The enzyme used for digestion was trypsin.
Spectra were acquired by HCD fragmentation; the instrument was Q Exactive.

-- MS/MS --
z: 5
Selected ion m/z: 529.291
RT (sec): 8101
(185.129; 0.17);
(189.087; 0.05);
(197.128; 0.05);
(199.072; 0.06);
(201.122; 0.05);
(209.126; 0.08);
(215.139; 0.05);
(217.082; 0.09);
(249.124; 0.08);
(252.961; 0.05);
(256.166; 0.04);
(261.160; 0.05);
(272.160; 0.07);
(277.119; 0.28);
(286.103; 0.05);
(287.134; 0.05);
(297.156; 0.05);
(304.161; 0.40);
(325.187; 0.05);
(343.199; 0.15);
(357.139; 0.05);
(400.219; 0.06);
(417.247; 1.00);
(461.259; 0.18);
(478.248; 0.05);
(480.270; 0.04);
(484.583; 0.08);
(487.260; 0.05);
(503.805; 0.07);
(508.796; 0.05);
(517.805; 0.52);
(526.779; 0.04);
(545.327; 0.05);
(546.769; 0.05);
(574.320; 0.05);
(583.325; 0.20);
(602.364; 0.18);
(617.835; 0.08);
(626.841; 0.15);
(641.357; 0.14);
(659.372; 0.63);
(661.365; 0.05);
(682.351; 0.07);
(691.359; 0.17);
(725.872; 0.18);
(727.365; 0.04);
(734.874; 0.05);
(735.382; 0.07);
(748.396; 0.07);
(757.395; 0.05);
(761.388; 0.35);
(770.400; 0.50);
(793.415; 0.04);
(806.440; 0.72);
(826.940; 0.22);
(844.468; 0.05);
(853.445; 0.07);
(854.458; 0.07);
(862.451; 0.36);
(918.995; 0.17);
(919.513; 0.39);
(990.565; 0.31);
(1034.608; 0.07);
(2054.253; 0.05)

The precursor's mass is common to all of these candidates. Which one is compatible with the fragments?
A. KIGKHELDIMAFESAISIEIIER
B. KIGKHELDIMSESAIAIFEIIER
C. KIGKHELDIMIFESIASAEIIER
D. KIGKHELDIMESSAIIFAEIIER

Option B. b and y ion matches: 8 for A, 18 for B, 8 for C and 13 for D.

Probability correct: 0.99
Explained peaks:
185.129: internal-AI
189.087: internal-SE-CO
199.072: internal-SE-H2O
209.126: y3++
217.082: internal-SE
249.124: internal-FE-CO
256.166: internal-AIA
261.160: internal-IF
272.160: internal-SAI
277.119: internal-FE
287.134: y2-NH3
304.161: y2
343.199: internal-SAIA
400.219: y3-NH3
417.247: y3
461.259: b8++
508.796: b9-H2O++
517.805: b9++
574.320: b10-H2O++
583.325: b10++
617.835: b11-H2O++
626.841: b11++
641.357: y5-H2O
659.372: y5
661.365: precursor++++
682.351: b12-H2O++
691.359: b12++
725.872: b13-H2O++
734.874: b13++
735.382: b13++ iso1
761.388: b14-H2O++
770.400: b14++
806.440: y6
826.940: b15++
853.445: b16-H2O++
862.451: b16++
918.995: b17++
919.513: y7
990.565: y8
1034.608: b9